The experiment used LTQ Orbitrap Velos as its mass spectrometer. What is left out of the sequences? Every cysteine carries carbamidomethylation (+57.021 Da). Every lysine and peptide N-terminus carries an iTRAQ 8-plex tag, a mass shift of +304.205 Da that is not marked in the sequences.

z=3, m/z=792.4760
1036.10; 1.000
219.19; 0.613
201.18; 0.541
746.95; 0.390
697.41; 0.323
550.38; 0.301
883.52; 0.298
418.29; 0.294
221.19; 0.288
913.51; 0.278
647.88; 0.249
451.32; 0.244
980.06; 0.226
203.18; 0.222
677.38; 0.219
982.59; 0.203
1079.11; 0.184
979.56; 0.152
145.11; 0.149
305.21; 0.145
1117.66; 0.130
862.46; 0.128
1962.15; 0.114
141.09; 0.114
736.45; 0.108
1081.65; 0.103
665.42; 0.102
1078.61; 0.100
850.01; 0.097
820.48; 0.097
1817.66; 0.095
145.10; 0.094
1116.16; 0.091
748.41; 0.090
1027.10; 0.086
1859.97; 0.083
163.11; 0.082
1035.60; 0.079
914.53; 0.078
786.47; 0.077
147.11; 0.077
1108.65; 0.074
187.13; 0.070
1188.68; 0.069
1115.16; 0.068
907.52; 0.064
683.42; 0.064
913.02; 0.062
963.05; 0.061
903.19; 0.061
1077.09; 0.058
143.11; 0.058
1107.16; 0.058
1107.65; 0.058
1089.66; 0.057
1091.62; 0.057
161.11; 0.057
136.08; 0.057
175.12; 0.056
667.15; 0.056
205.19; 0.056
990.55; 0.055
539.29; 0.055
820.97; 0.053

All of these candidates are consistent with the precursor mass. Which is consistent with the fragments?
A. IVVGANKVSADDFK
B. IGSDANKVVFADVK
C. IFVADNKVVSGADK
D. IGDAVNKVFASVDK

Which one? B, IGSDANKVVFADVK. Looking at matched b and y ions, we get 4 for A, 20 for B, 5 for C and 5 for D.

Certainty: high, 99%
Assigned peaks: 746.95 (b9++), 697.41 (b8++), 550.38 (y2), 883.52 (y5), 418.29 (b1), 913.51 (b12++), 647.88 (b7++), 451.32 (y1), 980.06 (y13++ iso1), 677.38 (b4), 982.59 (y6), 979.56 (y13++), 305.21 (cleaved tag), 862.46 (b6), 736.45 (y4), 1081.65 (y7), 665.42 (y3), 850.01 (y10++), 820.48 (b10++), 748.41 (b5), 786.47 (precursor-H2O+++), 907.52 (y11++), 963.05 (b13++), 820.97 (b10++ iso1)